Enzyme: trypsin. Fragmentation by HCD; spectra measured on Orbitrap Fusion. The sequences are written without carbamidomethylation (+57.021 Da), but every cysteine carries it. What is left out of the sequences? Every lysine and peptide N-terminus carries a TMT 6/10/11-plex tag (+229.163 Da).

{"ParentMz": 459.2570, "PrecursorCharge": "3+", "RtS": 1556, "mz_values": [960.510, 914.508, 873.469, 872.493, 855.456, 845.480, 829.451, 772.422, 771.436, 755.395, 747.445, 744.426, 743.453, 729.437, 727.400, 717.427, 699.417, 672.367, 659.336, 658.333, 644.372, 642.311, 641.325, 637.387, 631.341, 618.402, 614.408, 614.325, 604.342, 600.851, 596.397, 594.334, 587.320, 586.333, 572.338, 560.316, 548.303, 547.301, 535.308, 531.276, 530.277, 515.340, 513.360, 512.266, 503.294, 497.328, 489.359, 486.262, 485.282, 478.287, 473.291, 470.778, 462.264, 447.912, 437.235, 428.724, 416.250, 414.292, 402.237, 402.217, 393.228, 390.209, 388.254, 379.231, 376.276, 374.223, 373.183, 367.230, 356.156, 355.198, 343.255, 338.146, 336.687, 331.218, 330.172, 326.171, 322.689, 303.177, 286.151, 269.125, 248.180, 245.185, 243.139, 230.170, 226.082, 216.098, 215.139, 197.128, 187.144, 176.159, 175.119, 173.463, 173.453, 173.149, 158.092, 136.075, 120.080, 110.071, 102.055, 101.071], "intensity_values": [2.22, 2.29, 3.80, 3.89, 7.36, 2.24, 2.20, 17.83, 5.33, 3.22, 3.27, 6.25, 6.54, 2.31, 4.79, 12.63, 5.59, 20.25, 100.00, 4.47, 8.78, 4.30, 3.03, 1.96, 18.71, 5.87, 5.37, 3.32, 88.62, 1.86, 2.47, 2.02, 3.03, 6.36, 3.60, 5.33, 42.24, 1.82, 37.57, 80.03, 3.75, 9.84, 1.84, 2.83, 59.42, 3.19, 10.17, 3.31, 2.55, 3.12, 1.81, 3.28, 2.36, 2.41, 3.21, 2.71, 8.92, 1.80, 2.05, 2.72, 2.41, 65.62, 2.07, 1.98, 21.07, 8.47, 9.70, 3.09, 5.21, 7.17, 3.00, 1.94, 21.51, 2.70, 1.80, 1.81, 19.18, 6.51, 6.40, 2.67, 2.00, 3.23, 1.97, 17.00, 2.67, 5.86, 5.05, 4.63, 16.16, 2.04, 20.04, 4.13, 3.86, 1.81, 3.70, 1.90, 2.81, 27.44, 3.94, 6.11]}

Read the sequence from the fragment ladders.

Precursor (3+) at m/z 459.2570: neutral mass 1374.749 Da.

y-ion ladder, read starting at the C-terminus, from H2O plus a proton (19.018):
y1 175.119: +156.101 = R
y2 303.177: +128.058 = Q
y3 390.209: +87.032 = S
y4 503.294: +113.085 = L/I
y5 604.342: +101.048 = T
y6 717.427: +113.085 = L/I
y7 845.480: +128.053 = Q
y8 960.510: +115.030 = D
Between the last y ion and the whole peptide (MH+): 415.25 = W with the terminal +229.16

The b series is read from the N-terminus and starts from a proton (1.007):
b1 416.250: +415.243 = W with the terminal +229.16
b2 531.276: +115.026 = D
b3 659.336: +128.060 = Q
b4 772.422: +113.086 = L/I
b5 873.469: +101.047 = T

The peptide matched here is WDQLTLSQR; its mass is calculated as 1374.746 Da. Note that the steps do not separate L from I.

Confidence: very strong, 99%
Identified fragments: 659.336 = b3, 604.342 = y5, 531.276 = b2, 390.209 = y3, 503.294 = y4, 175.119 = y1, 631.341 = a3, 772.422 = b4, 230.170 = tag ion, 187.144 = int LT-CO, 717.427 = y6, 373.183 = y3-NH3, 416.250 = b1, 855.456 = b5-H2O, 303.177 = y2, 286.151 = y2-NH3, 586.333 = y5-H2O, 744.426 = a4, 101.071 = imm. Q, 216.098 = int SQ, 699.417 = y6-H2O, 215.139 = int LT, 197.128 = int LT-H2O, 642.311 = b3-NH3, 873.469 = b5, 158.092 = y1-NH3, 486.262 = y4-NH3, 755.395 = b4-NH3, 641.325 = b3-H2O, 587.320 = y5-NH3, 485.282 = y4-H2O, 845.480 = y7, 960.510 = y8, 388.254 = a1